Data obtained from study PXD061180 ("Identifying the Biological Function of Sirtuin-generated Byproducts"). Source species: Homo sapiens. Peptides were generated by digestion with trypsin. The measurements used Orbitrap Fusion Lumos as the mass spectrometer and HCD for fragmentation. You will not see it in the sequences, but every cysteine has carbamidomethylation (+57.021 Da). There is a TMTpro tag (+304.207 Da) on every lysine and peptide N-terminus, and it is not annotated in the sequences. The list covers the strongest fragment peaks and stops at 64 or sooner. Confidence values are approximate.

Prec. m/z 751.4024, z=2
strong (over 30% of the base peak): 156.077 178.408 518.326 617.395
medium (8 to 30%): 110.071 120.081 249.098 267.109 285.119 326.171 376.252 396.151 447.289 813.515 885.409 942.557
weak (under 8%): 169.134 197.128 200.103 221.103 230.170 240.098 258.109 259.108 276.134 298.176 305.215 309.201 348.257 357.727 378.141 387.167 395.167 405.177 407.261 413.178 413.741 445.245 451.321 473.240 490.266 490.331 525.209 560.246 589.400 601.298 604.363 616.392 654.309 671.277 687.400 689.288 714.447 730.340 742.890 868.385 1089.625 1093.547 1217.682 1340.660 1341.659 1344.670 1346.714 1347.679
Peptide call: AAAVPVEFQEH
ID confidence: confident, 99%
Mods: only the fixed ones; Formula: C62[13C]7H105N15[15N]2O20; Calculated monoisotopic mass: 1500.7897 Da; Precursor mass error: +0.3 ppm; Protein match: Isocitrate dehydrogenase [NAD] subunit beta, mitochondrial (IDH3B, O43837); Protein positions: 73-83; Specificity: one end was not made by the enzyme; Order not fixed by the main ion series: none
Interpreted peaks:
m/z 617.395: b4
m/z 156.077: y1
m/z 518.326: b3
m/z 885.409: y7
m/z 267.109: y2-H2O
m/z 326.171: PVE internal
m/z 110.071: H immonium
m/z 942.557: b7
m/z 447.289: b2
m/z 285.119: y2
m/z 376.252: b1
m/z 813.515: b6
m/z 120.081: F immonium
m/z 396.151: y3-NH3
m/z 589.400: a4
m/z 560.246: y4
m/z 1089.625: b8
m/z 169.134: VP-CO internal
m/z 601.298: PVEFQ internal
m/z 730.340: PVEFQE internal
m/z 689.288: y5
m/z 197.128: VP internal
m/z 1217.682: b9
m/z 276.134: FQ internal
m/z 395.167: y3-H2O
m/z 473.240: PVEF internal
m/z 490.331: a3
m/z 413.178: y3
m/z 405.177: EFQ internal
m/z 305.215: tag ion
m/z 258.109: QE internal
m/z 714.447: b5
m/z 671.277: y5-H2O
m/z 348.257: a1
m/z 742.890: prec-NH3++
m/z 868.385: y7-NH3
m/z 240.098: QE-H2O internal
m/z 387.167: EFQ-H2O internal